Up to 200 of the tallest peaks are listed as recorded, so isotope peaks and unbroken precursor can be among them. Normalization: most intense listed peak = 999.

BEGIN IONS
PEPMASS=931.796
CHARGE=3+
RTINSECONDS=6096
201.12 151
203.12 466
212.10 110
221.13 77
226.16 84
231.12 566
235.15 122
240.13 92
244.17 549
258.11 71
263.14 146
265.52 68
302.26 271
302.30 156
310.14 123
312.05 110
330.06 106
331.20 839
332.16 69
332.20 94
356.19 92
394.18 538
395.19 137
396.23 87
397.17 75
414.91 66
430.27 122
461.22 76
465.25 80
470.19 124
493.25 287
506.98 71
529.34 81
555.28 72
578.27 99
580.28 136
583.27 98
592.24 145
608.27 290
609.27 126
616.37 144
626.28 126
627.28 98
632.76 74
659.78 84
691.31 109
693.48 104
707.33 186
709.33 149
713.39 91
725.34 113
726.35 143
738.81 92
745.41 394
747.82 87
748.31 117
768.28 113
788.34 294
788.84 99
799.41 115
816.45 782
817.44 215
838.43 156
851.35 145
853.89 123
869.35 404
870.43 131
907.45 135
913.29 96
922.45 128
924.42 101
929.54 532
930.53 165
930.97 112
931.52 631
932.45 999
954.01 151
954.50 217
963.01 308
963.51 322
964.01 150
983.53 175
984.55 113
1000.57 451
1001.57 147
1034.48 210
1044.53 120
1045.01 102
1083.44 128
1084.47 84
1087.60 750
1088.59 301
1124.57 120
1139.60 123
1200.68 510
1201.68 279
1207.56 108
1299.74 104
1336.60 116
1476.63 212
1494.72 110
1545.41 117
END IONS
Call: MVYVSEC(cam)PPDSAGTVLSALAESVVSPK
Posterior probability: 99%
Mods: carbamidomethylation on C7; Formula: C121H197N29O42S2; Calculated monoisotopic mass: 2792.3612 Da; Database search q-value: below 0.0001; Taxon: Ectocarpus siliculosus; Order taken from the database: M1-V2, P8-T14, P26-K27
Annotated peaks:
m/z 201.12: internal-TV
m/z 203.12: a2+
m/z 226.16: y2-H2O+
m/z 231.12: b2+
m/z 235.15: internal-VY-CO
m/z 244.17: y2+
m/z 263.14: internal-VY
m/z 310.14: internal-PPD
m/z 331.20: y3+
m/z 332.20: y3+ iso1
m/z 394.18: b3+
m/z 430.27: y4+
m/z 465.25: a4+
m/z 493.25: b4+
m/z 529.34: y5+
m/z 580.28: b5+
m/z 616.37: y6+
m/z 691.31: b6-H2O+
m/z 709.33: b6+
m/z 745.41: y7+
m/z 799.41: y8-NH3+
m/z 816.45: y8+
m/z 851.35: b7-H2O+
m/z 869.35: b7+
m/z 929.54: y9+
m/z 954.01: y20-H2O++
m/z 954.50: y20-NH3++
m/z 963.01: y20++
m/z 963.51: y20++ iso1
m/z 964.01: y20++ iso2
m/z 983.53: y10-NH3+
m/z 1000.57: y10+
m/z 1001.57: y10+ iso1
m/z 1087.60: y11+
m/z 1200.68: y12+
m/z 1201.68: y12+ iso1
m/z 1299.74: y13+
m/z 1476.63: b14-H2O+

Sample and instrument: Source species: Ectocarpus siliculosus. Sample details: strain: Ec32; material: histones from isolated nuclei; extract: acid-extracted histones, SDS-PAGE gel band, protease digest. Cleaved with trypsin. Data were collected with HCD fragmentation on Q Exactive HF-X.